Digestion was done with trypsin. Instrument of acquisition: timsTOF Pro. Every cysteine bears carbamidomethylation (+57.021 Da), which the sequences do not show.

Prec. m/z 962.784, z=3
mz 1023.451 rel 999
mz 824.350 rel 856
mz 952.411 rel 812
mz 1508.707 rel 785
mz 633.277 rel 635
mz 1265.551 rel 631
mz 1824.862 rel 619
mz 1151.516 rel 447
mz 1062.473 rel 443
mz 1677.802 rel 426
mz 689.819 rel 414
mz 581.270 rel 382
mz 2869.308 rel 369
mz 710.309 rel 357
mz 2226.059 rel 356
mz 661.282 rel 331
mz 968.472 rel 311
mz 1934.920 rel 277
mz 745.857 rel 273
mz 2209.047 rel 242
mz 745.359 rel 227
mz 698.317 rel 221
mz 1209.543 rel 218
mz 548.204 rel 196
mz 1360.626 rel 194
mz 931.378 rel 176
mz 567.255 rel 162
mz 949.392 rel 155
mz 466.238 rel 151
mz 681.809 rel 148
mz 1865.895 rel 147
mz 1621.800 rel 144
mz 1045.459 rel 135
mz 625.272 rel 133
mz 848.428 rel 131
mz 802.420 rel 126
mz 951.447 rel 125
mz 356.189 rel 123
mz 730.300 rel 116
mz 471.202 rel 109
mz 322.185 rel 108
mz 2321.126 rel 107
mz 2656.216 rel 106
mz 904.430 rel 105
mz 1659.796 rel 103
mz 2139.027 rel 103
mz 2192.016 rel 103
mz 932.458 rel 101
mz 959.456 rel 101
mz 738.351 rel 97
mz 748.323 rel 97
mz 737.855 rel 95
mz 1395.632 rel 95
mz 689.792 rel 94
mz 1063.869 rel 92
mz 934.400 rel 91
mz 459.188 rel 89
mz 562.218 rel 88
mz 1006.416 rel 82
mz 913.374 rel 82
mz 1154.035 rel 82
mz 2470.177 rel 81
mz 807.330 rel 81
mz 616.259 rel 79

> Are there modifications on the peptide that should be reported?
No, none.

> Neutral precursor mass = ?
It comes to 2885.330 Da, via (m/z − 1.00728) × 3.

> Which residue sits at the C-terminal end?
The residue is arginine (R).

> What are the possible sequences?
VDSDMLSNSIFWLINQAQNEDGSFR, 0.99

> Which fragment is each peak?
[(322.185, "y2"), (466.238, "y4"), (548.204, "b5"), (567.255, "y10-18(2+)"), (581.270, "y5"), (633.277, "y11(2+)"), (661.282, "b6"), (689.819, "y12(2+)"), (710.309, "y6"), (730.300, "b7-18"), (737.855, "y13-17(2+)"), (738.351, "y13-17(2+) M+1"), (748.323, "b7"), (807.330, "y7-17"), (824.350, "y7"), (904.430, "y15-17(2+)"), (931.378, "b9-18"), (934.400, "y8-18"), (949.392, "b9"), (952.411, "y8"), (1006.416, "y9-17"), (1023.451, "y9"), (1045.459, "b10-17"), (1062.473, "b10"), (1151.516, "y10"), (1209.543, "b11"), (1265.551, "y11"), (1360.626, "y12-18"), (1395.632, "b12"), (1508.707, "b13"), (1621.800, "b14"), (1659.796, "y14-18"), (1677.802, "y14"), (1824.862, "y15"), (1934.920, "b17"), (2139.027, "y18"), (2209.047, "y19-17"), (2226.059, "y19"), (2321.126, "y20-18"), (2470.177, "y21")]

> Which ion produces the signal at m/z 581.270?
The peak at m/z 581.270 belongs to y5, i.e. the last 5 residues (DGSFR), charge 1+.

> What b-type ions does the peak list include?
b5, b6, b7, b9, b10, b11, b12, b13, b14 and b17.

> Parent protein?
Complement C5 (C5, A0A674CVF2, Salmo trutta), residues 1111 to 1135.

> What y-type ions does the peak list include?
y2, y4, y5, y6, y7, y8, y9, y10, y11, y12, y14, y15, y18, y19 and y21.